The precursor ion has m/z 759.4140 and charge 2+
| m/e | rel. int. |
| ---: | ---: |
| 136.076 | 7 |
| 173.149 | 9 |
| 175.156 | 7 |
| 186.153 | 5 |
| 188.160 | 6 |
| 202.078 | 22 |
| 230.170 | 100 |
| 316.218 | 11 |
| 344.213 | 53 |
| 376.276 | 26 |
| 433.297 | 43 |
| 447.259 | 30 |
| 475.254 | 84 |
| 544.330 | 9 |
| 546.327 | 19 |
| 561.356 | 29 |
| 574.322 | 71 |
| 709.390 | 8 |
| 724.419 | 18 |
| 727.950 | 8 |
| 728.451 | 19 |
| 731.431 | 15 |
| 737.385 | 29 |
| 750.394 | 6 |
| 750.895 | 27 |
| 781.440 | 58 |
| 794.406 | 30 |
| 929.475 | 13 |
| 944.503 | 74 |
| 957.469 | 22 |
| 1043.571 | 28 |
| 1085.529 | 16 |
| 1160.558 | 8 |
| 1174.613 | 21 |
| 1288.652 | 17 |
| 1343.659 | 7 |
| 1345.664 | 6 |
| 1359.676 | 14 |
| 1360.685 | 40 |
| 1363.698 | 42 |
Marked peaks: 136.076 is immonium Y, 230.170 is cleaved tag, 316.218 is a1, 344.213 is b1, 376.276 is y1, 433.297 is y2, 447.259 is a2, 475.254 is b2, 544.330 is y3-NH3, 546.327 is a3, 561.356 is y3, 574.322 is b3, 709.390 is a4, 724.419 is y4, 737.385 is b4, 750.895 is parent-NH3++, 781.440 is y5, 794.406 is b5, 929.475 is a6, 944.503 is y6, 957.469 is b6, 1043.571 is y7, 1085.529 is b7, 1174.613 is y8
Potential peptides: {"(+229.16)-NMVYGYQGK(+229.16)": 0.99}
Molecular formula: C63[13C]8H110N14[15N]2O18S
Precursor mass error: +1.4 ppm
Explained intensity: 78%
Precursor neutral mass: 1516.813 Da

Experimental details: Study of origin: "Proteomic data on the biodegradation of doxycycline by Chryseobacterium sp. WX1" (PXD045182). The sample under study is from Chryseobacterium sp. P567. The proteins underwent trypsin digestion. The peptide ions were fragmented by HCD; the mass spectrometer was Orbitrap Exploris 480.